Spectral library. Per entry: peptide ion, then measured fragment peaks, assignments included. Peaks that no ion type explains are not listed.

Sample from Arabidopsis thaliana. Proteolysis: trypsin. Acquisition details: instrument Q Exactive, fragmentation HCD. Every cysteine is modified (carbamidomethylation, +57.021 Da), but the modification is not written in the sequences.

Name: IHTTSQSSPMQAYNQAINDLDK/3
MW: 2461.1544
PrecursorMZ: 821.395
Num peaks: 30
101.071 31 Q immonium
136.076 86 Y immonium
147.113 24 y1
201.106 36 internal PM-CO
229.100 30 internal PM
243.109 25 internal NQ
251.151 74 b2
262.140 50 y2
278.114 18 internal YN
314.147 21 internal NQA
343.162 23 internal IND
352.198 31 b3
357.160 89 internal PMQ
375.225 32 y3
461.230 19 b9-H2O^2
477.210 20 internal QAYN
490.251 40 y4
587.269 20 y5-NH3
604.296 100 y5
668.338 28 b6
717.381 77 y6
737.362 29 b7-H2O
755.371 19 b7
788.417 87 y7
824.392 78 b8-H2O
842.403 60 b8
899.455 27 y8-NH3
916.482 20 y8
1030.521 49 y9
1193.583 21 y10
P(correct): 0.99

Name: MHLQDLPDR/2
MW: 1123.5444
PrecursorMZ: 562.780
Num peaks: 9
110.072 100 H immonium
175.119 24 y1
241.113 14 a2
269.107 66 b2
382.191 15 b3
497.260 26 y8^2
500.284 35 y4
743.372 30 y6
856.456 54 y7
P(correct): 0.99

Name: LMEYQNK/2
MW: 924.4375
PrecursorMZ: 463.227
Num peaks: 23
101.071 13 Q immonium
104.053 13 M immonium
129.103 30 y1-H2O
136.076 15 Y immonium
147.113 10 y1
217.137 100 a2
233.096 10 internal ME-CO
243.109 9 internal QN
244.130 12 y2-NH3
245.132 15 b2
261.091 21 internal ME
261.156 56 y2
292.130 22 internal YQ
371.204 21 y3-H2O
372.188 33 y3-NH3
389.214 15 y3
403.162 17 internal EYQ-H2O
421.171 7 internal EYQ
424.154 8 internal MEY
552.282 39 y4
663.313 21 y5-H2O
681.322 56 y5
812.363 34 y6
P(correct): 0.99

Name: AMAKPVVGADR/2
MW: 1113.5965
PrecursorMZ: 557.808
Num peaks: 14
175.091 11 a2
175.119 18 y1
197.129 5 internal PV
200.140 26 internal AK
203.085 12 b2
357.202 6 y7^2
361.182 3 y3
418.206 4 y4
421.251 5 y8^2
517.275 6 y5
616.339 4 y6
713.396 100 y7
841.495 4 y8
912.532 9 y9
P(correct): 0.99

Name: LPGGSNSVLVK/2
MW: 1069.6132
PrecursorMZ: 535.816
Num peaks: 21
127.087 4 internal PG-CO
129.103 10 y1-H2O
130.087 9 y1-NH3
147.113 19 y1
155.082 8 internal PG
183.149 12 a2
211.144 4 b2
212.103 3 internal PGG
246.182 13 y2
359.266 8 y3
479.273 100 y10^2
659.409 3 y6
684.372 3 a8
694.355 5 b8-H2O
695.343 5 b8-NH3
712.365 12 b8
746.445 3 y7
803.463 12 y8
825.447 3 b9
860.486 52 y9
957.541 11 y10
P(correct): 0.99